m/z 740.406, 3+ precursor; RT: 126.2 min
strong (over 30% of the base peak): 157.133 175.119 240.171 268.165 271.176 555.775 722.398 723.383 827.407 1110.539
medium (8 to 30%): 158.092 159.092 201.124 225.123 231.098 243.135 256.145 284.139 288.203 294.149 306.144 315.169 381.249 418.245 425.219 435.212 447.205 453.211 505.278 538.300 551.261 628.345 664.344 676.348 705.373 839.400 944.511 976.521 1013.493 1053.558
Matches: {"(+26)-LQLETEIEALKEELLFM(ox)K": "40%", "something else": "60%"}
Measured neutral mass: 2218.196 Da
What each peak is:
  240.171 a2+
  268.165 b2+
  294.149 y2+
  381.249 b3+
  976.521 y16++
  1053.558 b9+

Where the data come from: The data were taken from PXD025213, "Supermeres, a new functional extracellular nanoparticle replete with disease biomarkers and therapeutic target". This sample is of Homo sapiens origin. The protein sample was treated with trypsin for digestion. Instrument used: Q Exactive Plus. Fragmentation used: HCD.